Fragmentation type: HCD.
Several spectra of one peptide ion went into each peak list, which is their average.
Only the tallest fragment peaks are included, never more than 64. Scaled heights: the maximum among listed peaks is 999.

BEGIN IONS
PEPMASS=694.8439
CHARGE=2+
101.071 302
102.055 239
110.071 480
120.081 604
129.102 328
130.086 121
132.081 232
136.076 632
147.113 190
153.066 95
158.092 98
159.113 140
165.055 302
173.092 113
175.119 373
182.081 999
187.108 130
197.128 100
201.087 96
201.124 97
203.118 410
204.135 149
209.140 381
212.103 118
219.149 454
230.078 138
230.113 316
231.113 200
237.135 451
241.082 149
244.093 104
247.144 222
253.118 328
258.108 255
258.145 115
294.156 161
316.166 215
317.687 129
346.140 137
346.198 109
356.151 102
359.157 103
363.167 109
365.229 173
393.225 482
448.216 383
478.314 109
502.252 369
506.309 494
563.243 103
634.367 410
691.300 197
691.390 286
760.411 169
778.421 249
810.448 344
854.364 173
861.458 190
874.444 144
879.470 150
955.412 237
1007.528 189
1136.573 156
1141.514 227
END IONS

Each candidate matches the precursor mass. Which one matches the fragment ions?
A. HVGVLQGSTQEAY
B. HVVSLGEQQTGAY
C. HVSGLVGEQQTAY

Option A, HVGVLQGSTQEAY.

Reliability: 99%
What each peak is: 101.071 [imm(Q)]; 102.055 [imm(E)]; 110.071 [imm(H)]; 136.076 [imm(Y)]; 173.092 [int. EA-CO]; 182.081 [y1]; 201.087 [int. EA]; 209.140 [a2]; 212.103 [int. TQ-H2O]; 230.113 [int. TQ]; 237.135 [b2]; 253.118 [y2]; 258.108 [int. QE]; 294.156 [b3]; 317.687 [b6²⁺]; 346.198 [b7²⁺]; 359.157 [int. TQE]; 365.229 [a4]; 393.225 [b4]; 478.314 [a5]; 506.309 [b5]; 634.367 [b6]; 691.390 [b7]; 760.411 [b8-H2O]; 778.421 [b8]; 861.458 [b9-H2O]; 879.470 [b9]; 1007.528 [b10]; 1136.573 [b11]